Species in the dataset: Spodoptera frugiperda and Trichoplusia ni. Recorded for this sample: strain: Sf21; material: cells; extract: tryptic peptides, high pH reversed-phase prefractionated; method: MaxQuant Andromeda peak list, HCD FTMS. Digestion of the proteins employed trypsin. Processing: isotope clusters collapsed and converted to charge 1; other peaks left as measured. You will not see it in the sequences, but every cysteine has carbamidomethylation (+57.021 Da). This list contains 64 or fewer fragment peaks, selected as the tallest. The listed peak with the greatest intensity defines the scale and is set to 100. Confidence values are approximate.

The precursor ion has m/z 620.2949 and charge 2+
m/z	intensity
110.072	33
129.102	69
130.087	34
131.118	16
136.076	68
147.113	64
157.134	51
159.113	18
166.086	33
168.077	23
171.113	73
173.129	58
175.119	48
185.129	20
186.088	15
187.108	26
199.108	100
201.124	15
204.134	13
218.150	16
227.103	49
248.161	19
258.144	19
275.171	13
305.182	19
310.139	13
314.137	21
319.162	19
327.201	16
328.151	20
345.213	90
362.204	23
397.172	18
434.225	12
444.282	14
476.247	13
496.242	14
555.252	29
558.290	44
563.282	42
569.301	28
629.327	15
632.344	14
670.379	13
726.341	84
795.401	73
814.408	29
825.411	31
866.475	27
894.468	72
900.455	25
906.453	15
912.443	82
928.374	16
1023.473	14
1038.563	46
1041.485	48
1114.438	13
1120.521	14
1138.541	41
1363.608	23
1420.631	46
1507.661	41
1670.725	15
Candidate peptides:
1. TPESVYSNSGAK, probability 99%
PTMs: none | Monoisotopic mass: 1238.5779 Da | Precursor mass error: -2.1 ppm | Explained intensity: 49% | Backbone bonds with an ion: 11 of 11 | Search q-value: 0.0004 | Measured neutral mass: 1238.575 Da
Annotated peaks: 129.102 = y1-H2O | 130.087 = y1-NH3 | 136.076 = Imm-Y | 147.113 = y1 | 159.113 = SV-CO internal | 171.113 = a2 | 187.108 = SV internal | 199.108 = b2 | 201.124 = y2-NH3 | 218.150 = y2 | 227.103 = PE internal | 258.144 = y3-NH3 | 275.171 = y3 | 310.139 = b3-H2O | 314.137 = PES internal | 328.151 = b3 | 362.204 = y4 | 397.172 = b4-H2O | 476.247 = y5 | 496.242 = b5-H2O | 563.282 = y6 | 726.341 = y7 | 825.411 = y8 | 912.443 = y9 | 1023.473 = y10-H2O | 1041.485 = y10 | 1120.521 = y11-H2O | 1138.541 = y11